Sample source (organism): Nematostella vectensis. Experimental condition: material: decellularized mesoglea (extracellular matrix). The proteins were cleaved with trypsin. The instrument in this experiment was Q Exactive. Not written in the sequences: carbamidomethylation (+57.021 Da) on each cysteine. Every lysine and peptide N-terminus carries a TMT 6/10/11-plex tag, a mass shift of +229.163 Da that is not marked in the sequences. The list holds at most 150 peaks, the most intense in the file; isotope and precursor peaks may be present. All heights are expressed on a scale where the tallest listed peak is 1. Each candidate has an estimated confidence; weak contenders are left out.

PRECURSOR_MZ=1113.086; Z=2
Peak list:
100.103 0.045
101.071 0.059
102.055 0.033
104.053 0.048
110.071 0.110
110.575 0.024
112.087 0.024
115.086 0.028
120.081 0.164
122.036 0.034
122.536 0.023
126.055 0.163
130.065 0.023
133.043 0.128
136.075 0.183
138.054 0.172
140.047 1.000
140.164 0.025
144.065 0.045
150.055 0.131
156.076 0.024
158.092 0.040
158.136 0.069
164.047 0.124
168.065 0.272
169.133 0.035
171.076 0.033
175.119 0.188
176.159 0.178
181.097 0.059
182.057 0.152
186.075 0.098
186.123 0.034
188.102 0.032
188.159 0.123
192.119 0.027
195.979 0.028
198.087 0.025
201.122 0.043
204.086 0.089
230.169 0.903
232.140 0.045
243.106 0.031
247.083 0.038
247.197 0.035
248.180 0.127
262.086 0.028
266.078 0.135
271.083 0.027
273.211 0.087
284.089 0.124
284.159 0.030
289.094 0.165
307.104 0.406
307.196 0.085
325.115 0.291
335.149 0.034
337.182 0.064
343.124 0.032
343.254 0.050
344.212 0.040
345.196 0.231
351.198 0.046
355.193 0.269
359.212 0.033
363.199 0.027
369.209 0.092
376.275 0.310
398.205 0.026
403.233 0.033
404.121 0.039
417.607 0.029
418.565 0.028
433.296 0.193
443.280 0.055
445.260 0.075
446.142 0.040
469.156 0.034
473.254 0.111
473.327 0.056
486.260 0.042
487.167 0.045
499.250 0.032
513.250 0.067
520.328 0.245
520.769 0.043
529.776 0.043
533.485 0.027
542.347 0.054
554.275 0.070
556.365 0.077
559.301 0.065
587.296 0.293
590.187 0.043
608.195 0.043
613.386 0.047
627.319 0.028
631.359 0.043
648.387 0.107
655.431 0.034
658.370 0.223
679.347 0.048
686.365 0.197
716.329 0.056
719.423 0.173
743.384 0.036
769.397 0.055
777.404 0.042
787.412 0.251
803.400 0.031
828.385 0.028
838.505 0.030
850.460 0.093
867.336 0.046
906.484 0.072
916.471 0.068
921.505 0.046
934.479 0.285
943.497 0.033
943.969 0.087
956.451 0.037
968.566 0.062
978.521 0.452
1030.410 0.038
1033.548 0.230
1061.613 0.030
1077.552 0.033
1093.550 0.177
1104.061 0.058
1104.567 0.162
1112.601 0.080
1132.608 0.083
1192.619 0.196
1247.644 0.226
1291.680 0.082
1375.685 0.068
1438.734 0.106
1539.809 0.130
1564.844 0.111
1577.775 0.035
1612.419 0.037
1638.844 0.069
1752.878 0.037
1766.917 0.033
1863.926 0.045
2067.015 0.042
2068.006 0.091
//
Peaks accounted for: 376.275 -> y1 +K; 433.296 -> y2 +G; 520.328 -> y3 +S; 648.387 -> y4 +Q; 719.423 -> y5 +A; 850.460 -> y6 +M; 921.505 -> y7 +A; 978.521 -> y8 +G; 1093.550 -> y9 +D; 1192.619 -> y10 +V; 1291.680 -> y11 +V; 1539.809 -> y13 +TF; 345.196 -> b1 +D; 473.254 -> b2 +Q; 587.296 -> b3 +N; 686.365 -> b4 +V; 787.412 -> b5 +T; 934.479 -> b6 +F; 1033.548 -> b7 +V; 1132.608 -> b8 +V; 1247.644 -> b9 +D; 1577.775 -> b13; 631.359 -> y4-NH3; 1863.926 -> y16-NH3; 769.397 -> b5-H2O; 916.471 -> b6-H2O; 445.260 -> a2; 559.301 -> a3; 658.370 -> a4; 906.484 -> a6; 1104.567 -> precursor-NH3^2; 101.071 -> imm(Q); 104.053 -> imm(M); 120.081 -> imm(F); 230.169 -> cleaved tag
Top candidate: DQNVTFVVDGAMAQSGK, high
Chemical formula: C90[13C]8H159N23[15N]2O31S
Explained intensity: 42%
Bond coverage: 16 of 16
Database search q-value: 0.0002
Protein match: STING ER exit protein (NEMVEDRAFT_v1g168680, A7SBN7)
Protein's organism: Nematostella vectensis
Measured neutral mass: 2224.157 Da
Order taken from the database: none